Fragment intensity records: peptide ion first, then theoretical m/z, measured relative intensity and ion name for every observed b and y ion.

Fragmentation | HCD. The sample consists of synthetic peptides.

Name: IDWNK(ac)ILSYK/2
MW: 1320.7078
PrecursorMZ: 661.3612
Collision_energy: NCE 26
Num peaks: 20
147.113 13 y1
229.118 29 b2
310.176 18 y2
397.208 62 y3
415.198 7 b3
454.266 2 y7^2
510.292 38 y4
529.241 8 b4
547.306 100 y8^2
604.819 14 y9^2
623.376 35 y5
699.346 18 b5
793.482 31 y6
812.430 16 b6
907.525 58 y7
925.514 8 b7
1012.546 1 b8
1093.604 51 y8
1175.609 1 b9
1208.631 50 y9

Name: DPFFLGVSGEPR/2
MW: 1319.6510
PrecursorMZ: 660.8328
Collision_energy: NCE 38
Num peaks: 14
175.119 17 y1
213.087 42 b2
272.172 92 y2
360.155 65 b3
458.236 8 y4
507.224 13 b4
545.268 25 y5
620.308 2 b5
644.336 13 y6
677.329 3 b6
701.358 100 y7
814.442 73 y8
961.510 42 y9
1108.579 13 y10

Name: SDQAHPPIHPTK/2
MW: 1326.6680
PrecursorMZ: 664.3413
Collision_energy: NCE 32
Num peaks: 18
147.113 13 y1
203.066 6 b2
248.160 10 y2
331.125 15 b3
345.213 60 y3
395.235 5 y7^2
402.162 15 b4
463.764 10 y8^2
482.272 6 y4
492.238 5 b9^2
539.221 48 b5
563.312 5 y10^2
636.274 5 b6
692.409 7 y6
789.462 100 y7
846.410 15 b8
926.521 7 y8
983.469 40 b9

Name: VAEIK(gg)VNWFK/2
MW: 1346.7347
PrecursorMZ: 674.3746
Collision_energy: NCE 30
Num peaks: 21
147.113 23 y1
171.113 74 b2
294.181 32 y2
300.155 74 b3
413.239 9 b4
468.259 13 y6^2
480.261 23 y3
524.801 51 y7^2
589.322 17 y8^2
594.303 51 y4
624.840 36 y9^2
655.377 17 b5
693.372 73 y5
754.446 9 b6
868.489 4 b7
935.510 100 y6
1048.594 52 y7
1054.568 4 b8
1177.636 43 y8
1201.636 3 b9
1248.674 13 y9

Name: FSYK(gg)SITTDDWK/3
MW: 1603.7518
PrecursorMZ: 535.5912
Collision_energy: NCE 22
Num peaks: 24
147.113 3 y1
167.100 2 y2^2
235.108 13 b2
320.658 7 b4^2
332.650 5 y5^2
333.192 16 y2
364.174 4 b5^2
383.174 19 y6^2
420.716 11 b6^2
448.219 7 y3
471.240 10 b7^2
563.246 16 y4
604.301 8 y9^2
636.791 3 b10^2
640.309 8 b4
664.294 44 y5
685.833 28 y10^2
727.341 16 b5
729.349 18 y11^2
765.341 100 y6
840.425 15 b6
878.425 6 y7
941.473 6 b7
965.457 6 y8

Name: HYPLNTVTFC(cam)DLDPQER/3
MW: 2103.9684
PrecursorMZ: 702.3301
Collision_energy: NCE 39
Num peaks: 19
175.119 18 y1
265.140 3 y4^2
301.130 20 b2
304.162 4 y2
313.158 1 b5^2
363.682 1 b6^2
432.220 3 y3
511.266 11 b4
529.273 100 y4
625.309 8 b5
644.300 5 y5
726.357 8 b6
757.384 5 y6
825.425 1 b7
872.411 8 y7
926.473 1 b8
1032.442 8 y8
1179.510 4 y9
1280.558 4 y10

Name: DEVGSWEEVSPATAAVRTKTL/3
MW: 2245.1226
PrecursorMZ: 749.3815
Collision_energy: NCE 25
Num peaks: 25
132.102 4 y1
233.150 2 y2
245.077 100 b2
344.145 26 b3
401.167 13 b4
488.199 13 b5
564.840 17 y11^2
608.356 33 y12^2
618.393 4 y5
657.891 24 y13^2
674.278 4 b6
717.462 2 y6
722.412 39 y14^2
786.933 65 y15^2
788.499 4 y7
803.321 2 b7
859.536 4 y8
879.973 48 y16^2
923.489 24 y17^2
952.000 96 y18^2
960.584 2 y9
1001.534 22 y19^2
1058.021 4 b20^2
1128.674 13 y11
1215.706 7 y12

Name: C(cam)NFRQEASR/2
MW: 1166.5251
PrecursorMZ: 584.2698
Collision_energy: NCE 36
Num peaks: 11
175.119 100 y1
262.151 16 y2
275.081 37 b2
333.188 58 y3
418.179 11 b6^2
462.231 14 y4
578.250 12 b4
590.289 66 y5
835.352 52 b6
906.389 40 b7
993.421 30 b8

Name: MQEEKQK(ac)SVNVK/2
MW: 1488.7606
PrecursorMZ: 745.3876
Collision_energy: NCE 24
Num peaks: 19
147.113 21 y1
246.181 16 y2
260.106 78 b2
360.224 46 y3
389.149 28 b3
518.192 22 b4
546.325 47 y5
615.838 72 y10^2
622.801 92 b10^2
672.335 100 b11^2
679.867 27 y11^2
716.430 20 y6
774.345 26 b6
844.489 66 y7
944.451 50 b7
972.584 50 y8
1101.626 24 y9
1130.551 20 b9
1230.669 79 y10

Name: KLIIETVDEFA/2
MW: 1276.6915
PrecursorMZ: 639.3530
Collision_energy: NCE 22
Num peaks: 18
237.123 36 y2
242.186 1 b2
355.270 7 b3
366.166 2 y3
456.774 4 b8^2
468.354 11 b4
481.193 5 y4
521.295 22 b9^2
594.829 13 b10^2
597.397 9 b5
681.309 4 y6
698.445 3 b6
797.513 14 b7
810.352 4 y7
912.540 10 b8
923.436 3 y8
1041.583 100 b9
1188.651 4 b10